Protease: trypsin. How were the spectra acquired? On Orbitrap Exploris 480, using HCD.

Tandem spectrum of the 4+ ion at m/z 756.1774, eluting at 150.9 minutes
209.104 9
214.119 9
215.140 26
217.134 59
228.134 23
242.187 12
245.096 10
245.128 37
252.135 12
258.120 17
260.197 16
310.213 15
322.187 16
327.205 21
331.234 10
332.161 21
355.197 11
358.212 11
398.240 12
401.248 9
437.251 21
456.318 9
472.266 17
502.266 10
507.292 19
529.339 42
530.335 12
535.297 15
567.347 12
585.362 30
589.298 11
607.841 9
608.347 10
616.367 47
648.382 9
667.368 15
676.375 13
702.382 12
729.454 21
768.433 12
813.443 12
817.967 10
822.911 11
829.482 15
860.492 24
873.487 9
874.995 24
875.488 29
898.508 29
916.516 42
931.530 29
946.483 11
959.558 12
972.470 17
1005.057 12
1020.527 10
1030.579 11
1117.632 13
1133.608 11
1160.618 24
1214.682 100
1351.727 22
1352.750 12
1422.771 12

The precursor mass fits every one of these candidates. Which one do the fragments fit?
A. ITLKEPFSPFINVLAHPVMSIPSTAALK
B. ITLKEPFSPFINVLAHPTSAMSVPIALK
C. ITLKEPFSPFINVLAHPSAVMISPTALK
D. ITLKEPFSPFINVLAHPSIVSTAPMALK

The answer is ITLKEPFSPFINVLAHPSAVMISPTALK, option C. Matched ions (b and y): 20 for A, 20 for B, 26 for C and 21 for D.

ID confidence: 99%
Peak labels:
260.20 → y2
331.23 → y3
529.34 → y5
616.37 → y6
729.45 → y7
860.49 → y8
959.56 → y9
1030.58 → y10
1117.63 → y11
1214.68 → y12
607.84 → y12^2
1351.73 → y13
676.38 → y13^2
1422.77 → y14
768.43 → y15^2
817.97 → y16^2
875.00 → y17^2
931.53 → y18^2
1005.06 → y19^2
215.14 → b2
456.32 → b4
585.36 → b5
829.48 → b7
916.52 → b8
507.29 → b9^2
1160.62 → b10
242.19 → y2-H2O
667.37 → y13-H2O^2
310.21 → b3-H2O
567.35 → b5-H2O
898.51 → b8-H2O
209.10 → int. AH
214.12 → int. NV
217.13 → int. PF-CO
228.13 → int. IN
245.13 → int. PF
322.19 → int. LAH
327.21 → int. INV
332.16 → int. PFS
355.20 → int. KEP
358.21 → int. PFI
398.24 → int. NVLA
502.27 → int. KEPF
608.35 → y12^2+i